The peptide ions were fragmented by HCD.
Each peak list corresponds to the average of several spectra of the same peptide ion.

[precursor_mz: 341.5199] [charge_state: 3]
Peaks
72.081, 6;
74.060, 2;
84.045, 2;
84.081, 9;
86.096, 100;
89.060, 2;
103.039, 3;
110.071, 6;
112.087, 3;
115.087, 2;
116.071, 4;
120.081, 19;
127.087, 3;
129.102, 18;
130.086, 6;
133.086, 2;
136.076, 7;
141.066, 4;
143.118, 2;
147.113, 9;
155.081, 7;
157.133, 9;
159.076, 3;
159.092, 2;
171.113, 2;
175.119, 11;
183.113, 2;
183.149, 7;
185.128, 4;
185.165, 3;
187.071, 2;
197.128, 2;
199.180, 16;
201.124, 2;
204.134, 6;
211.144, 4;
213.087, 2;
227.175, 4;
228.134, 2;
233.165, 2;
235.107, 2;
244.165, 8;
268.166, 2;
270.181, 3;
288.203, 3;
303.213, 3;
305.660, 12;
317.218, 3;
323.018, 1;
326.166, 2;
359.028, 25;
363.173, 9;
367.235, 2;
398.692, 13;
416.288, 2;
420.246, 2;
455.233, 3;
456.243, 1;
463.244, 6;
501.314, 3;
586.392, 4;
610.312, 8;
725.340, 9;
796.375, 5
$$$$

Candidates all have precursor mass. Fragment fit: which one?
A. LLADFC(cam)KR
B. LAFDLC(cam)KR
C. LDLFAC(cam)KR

The answer is A. Compare the matched b and y ions: 11 for A, 5 for B and 4 for C.

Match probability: 0.99
Fragment matches: 84.081 [immonium K-17], 86.096 [immonium L/I], 112.087 [immonium R-17], 120.081 [immonium F], 157.133 [internal LA-28], 159.076 [internal AD-28], 175.119 [y1], 185.128 [internal LA], 187.071 [internal AD], 199.180 [a2], 227.175 [b2], 303.213 [y2], 305.660 [y4^2], 363.173 [y5^2], 398.692 [y6^2], 455.233 [y7^2], 463.244 [y3], 610.312 [y4], 725.340 [y5], 796.375 [y6]